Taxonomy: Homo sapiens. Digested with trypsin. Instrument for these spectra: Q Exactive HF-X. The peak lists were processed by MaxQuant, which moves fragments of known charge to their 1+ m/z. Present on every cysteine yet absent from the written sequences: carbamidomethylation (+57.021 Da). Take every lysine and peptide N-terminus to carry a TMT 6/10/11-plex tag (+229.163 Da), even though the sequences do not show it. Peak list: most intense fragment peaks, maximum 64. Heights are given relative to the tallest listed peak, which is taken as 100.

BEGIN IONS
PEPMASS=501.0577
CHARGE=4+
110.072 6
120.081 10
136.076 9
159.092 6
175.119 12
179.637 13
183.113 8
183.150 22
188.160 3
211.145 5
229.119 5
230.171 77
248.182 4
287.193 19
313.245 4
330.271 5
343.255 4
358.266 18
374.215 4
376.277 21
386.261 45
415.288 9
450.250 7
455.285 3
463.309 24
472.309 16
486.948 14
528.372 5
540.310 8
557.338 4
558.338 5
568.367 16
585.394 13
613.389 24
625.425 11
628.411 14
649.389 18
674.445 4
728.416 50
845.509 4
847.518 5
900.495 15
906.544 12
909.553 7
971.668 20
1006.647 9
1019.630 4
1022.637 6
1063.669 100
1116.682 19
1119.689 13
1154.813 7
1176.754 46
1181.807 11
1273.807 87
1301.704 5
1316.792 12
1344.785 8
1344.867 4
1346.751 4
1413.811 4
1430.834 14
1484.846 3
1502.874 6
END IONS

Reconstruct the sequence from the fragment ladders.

The precursor, m/z 501.0577 with charge state 4+, has neutral mass 2000.202 Da.

From a start of water plus a proton (19.018), the y ions read from the C-terminal end:
y1 376.277: +357.259 = K(+229.16)
y2 463.309: +87.032 = S
y3 649.389: +186.080 = W
y4 1006.647: +357.258 = K(+229.16)
y5 1063.669: +57.022 = G
y6 1176.754: +113.085 = L/I
y7 1273.807: +97.053 = P
The gap from the last y ion to the whole peptide (MH+) is 727.40, which corresponds to a gap, not read here

b ladder (N-terminus first), start = proton (1.007):
b1 287.193: +286.186 = G with the terminal +229.16
b2 386.261: +99.068 = V
b4 613.389: +227.128 = a gap that could be A + R, or L/I + N, or Q + V
b5 728.416: +115.027 = D

Reading, N- to C-terminus: GV<227.128>DPLGKWSK (unresolved stretches are given as masses). Read L as L or I.

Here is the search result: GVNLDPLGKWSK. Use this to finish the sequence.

227.128: NL, 227.127 by calculation
Total: 2000.203 Da calculated, 2000.202 Da from the precursor.

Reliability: 0.99
Identified fragments: 376.277 [y1] | 463.309 [y2] | 649.389 [y3] | 1006.647 [y4] | 1063.669 [y5] | 1176.754 [y6] | 1273.807 [y7] | 287.193 [b1] | 386.261 [b2] | 613.389 [b4] | 728.416 [b5] | 358.266 [a2] | 472.309 [a3] | 585.394 [a4] | 183.150 [internal PL-CO] | 211.145 [internal PL] | 229.119 [internal LD] | 415.288 [internal GK] | 528.372 [internal LGK] | 625.425 [internal PLGK] | 159.092 [imm W] | 230.171 [intact tag]